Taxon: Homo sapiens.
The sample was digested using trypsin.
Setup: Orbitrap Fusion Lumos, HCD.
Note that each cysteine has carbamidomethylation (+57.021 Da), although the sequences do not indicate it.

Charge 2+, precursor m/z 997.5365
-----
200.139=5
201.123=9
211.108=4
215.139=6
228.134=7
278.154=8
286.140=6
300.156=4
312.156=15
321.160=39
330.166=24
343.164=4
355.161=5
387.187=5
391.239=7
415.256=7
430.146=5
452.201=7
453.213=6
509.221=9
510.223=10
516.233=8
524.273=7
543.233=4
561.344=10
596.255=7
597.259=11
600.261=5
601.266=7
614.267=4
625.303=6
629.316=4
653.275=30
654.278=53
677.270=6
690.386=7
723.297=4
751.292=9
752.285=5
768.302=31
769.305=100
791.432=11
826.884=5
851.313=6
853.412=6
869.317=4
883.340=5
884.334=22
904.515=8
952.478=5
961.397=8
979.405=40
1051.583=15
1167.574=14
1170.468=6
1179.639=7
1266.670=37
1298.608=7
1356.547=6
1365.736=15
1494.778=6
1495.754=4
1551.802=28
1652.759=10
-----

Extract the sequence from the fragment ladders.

The 2+ precursor at m/z 997.5365 corresponds to a neutral mass of 1993.058 Da.

y fragments, read from the C-terminus, starting with one water and one proton (19.018):
y2 278.154: +259.136 = tentatively K + M, order unknown
y3 391.239: +113.085 = L/I
y5 561.344: +170.105 = tentatively A + V, or G + L/I, order unknown
y6 690.386: +129.042 = E
y7 791.432: +101.046 = T
y8 904.515: +113.083 = L/I
y9 1051.583: +147.068 = F
y10 1179.639: +128.056 = Q
y11 1266.670: +87.031 = S
y12 1365.736: +99.066 = V
y13 1494.778: +129.042 = E
y14 1551.802: +57.024 = G
Going from the last y ion to the whole peptide (MH+): 442.26 = a gap, left open

b ladder from the N-terminus, baseline proton = 1.007:
b2 215.139: +214.132 = tentatively L/I + T, order unknown
b3 330.166: +115.027 = D
b? 629.316: +299.150 = tentatively L/I + W, order unknown

b 330.166 plus y 1551.802 differs from the neutral mass plus two protons by 113.11 = L/I

These steps get as far as [214.132 Da]DLGEVSQFLTE[170.105 Da]L[259.136 Da], leaving the gaps open. L is written for L/I.

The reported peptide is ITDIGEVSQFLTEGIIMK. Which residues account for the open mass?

IT accounts for the 214.132 gap (calc. 214.132).
GI accounts for the 170.105 gap (calc. 170.106).
MK accounts for the 259.136 gap (calc. 259.135).
Its calculated mass is 1993.044 Da, and the precursor gives 1993.058.

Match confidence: 90%
Annotation: 278.154 y2, 391.239 y3, 561.344 y5, 690.386 y6, 791.432 y7, 904.515 y8, 1051.583 y9, 1179.639 y10, 1266.670 y11, 1365.736 y12, 1494.778 y13, 1551.802 y14, 215.139 b2, 330.166 b3, 629.316 b6, 312.156 b3-H2O, 286.140 internal DIG, 300.156 internal IGE, 387.187 internal TDIG